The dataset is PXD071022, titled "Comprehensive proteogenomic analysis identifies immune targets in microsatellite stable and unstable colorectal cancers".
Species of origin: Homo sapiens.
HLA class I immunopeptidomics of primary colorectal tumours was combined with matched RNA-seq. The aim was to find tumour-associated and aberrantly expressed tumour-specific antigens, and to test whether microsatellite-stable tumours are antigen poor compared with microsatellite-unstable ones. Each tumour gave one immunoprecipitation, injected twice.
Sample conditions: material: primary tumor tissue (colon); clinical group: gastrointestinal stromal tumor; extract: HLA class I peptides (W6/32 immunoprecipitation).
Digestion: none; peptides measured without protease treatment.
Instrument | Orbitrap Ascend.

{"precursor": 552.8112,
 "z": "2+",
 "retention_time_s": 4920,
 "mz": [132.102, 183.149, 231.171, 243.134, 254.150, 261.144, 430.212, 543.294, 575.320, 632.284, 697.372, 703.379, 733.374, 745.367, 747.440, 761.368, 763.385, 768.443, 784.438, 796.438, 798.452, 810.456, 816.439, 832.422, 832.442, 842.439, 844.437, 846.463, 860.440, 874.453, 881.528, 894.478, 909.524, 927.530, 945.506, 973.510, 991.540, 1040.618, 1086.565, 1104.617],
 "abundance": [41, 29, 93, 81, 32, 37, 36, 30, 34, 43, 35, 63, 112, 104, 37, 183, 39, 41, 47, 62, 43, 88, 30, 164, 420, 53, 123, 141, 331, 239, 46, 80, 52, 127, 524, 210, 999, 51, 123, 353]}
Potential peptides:
1. IPM[+15.9949]GKSMLVL (confident)
Modified residues: oxidation on M3; Calculated monoisotopic mass: 1103.6083 Da; Explained intensity: 50%; Backbone bonds with an ion: 7 of 9; Source protein: Insulin-like growth factor 2 (IGF2, P01344); Protein's organism: Homo sapiens
Labelled peaks:
- 991.540: y9
- 1104.617: precursor
- 874.453: b8
- 761.368: b7
- 846.463: a8
- 927.530: y9-CH4SO
- 733.374: a7
- 231.171: y2
- 810.456: b8-CH4SO
- 894.478: y8
- 909.524: b9-CH4SO
- 132.102: y1
- 747.440: y7
- 430.212: PM[+15.9949]GK internal
- 697.372: b7-CH4SO
- 543.294: b5
- 183.149: a2
Probable co-eluting peptide: GTLEQWIEK (2+), giving y4 575.320, y5 703.379, y6 832.422, y7 945.506